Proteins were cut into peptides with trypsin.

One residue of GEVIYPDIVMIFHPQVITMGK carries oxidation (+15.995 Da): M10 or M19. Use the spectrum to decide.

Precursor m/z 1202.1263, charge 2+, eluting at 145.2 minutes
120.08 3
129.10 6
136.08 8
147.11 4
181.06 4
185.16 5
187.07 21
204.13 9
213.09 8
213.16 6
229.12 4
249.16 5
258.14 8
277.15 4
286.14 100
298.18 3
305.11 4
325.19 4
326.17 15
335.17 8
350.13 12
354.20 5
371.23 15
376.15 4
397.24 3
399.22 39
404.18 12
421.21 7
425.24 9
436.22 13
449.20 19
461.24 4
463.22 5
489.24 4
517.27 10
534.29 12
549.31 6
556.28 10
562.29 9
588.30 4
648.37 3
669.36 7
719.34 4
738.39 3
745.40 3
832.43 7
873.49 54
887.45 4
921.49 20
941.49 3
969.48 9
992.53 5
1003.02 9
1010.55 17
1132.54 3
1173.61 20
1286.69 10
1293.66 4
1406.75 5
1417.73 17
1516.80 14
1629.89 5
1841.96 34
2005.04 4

Localization to M10 is in line with y(4) at 436.22, y(8) at 873.49 and y(9) at 1010.55; localization to M19 is not. Answer: M10 (GEVIYPDIVM(+15.99)IFHPQVITMGK).

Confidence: high
Fragment annotation: 286.14 b(3); 873.49 y(8); 399.22 b(4); 1841.96 y(16); 187.07 b(2); 1173.61 y(20)^2; 921.49 y(16)^2; 1417.73 y(12); 1010.55 y(9); 371.23 a(4); 326.17 int(PDI); 1516.80 y(13); 436.22 y(4); 534.29 a(5); 562.29 b(5); 204.13 y(2); 425.24 int(PDIV); 1003.02 y(17)^2; 136.08 immonium Y; 335.17 y(3); 213.09 int(PD); 258.14 a(3); 129.10 y(1)-18; 549.31 y(5); 213.16 int(VI); 185.16 int(VI-28); 992.53 y(9)-18; 1629.89 y(14); 249.16 int(IY-28); 229.12 int(EV); 376.15 int(YPD); 277.15 int(IY); 489.24 int(IYPD); 2005.04 y(17); 147.11 y(1); 325.19 int(PQV); 887.45 b(8); 120.08 immonium F; 648.37 y(6)